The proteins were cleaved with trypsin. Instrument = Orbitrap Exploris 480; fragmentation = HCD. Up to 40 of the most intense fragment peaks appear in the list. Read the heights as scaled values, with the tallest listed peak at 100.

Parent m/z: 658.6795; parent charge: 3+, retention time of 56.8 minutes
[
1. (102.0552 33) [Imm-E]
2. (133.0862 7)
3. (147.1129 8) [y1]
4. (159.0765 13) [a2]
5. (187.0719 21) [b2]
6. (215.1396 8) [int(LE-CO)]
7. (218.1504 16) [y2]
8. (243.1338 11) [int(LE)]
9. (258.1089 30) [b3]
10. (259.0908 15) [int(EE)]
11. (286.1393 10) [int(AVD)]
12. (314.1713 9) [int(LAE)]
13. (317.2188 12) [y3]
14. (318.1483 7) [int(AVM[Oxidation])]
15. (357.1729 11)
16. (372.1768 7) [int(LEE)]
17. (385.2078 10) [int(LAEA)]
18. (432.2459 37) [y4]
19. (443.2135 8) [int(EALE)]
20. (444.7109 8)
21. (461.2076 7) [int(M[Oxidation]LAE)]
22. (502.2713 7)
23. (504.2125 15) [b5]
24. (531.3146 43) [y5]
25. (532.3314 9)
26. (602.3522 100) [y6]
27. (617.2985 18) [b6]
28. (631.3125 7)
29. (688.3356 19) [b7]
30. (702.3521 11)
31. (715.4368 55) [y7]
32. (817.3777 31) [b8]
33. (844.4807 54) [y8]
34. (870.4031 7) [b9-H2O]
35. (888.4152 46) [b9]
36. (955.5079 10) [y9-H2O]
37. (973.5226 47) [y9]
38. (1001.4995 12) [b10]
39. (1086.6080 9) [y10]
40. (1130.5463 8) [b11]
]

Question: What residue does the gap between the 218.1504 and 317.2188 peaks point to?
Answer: Observed 99.0684, residue mass 99.0684, matched to valine (V).

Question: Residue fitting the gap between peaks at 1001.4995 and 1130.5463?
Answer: The gap amounts to 129.0468; the matching residue is glutamate (E) at residue mass 129.0426.

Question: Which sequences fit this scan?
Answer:
1) DAAVM[Oxidation]LAEALEEIAVDVAK - high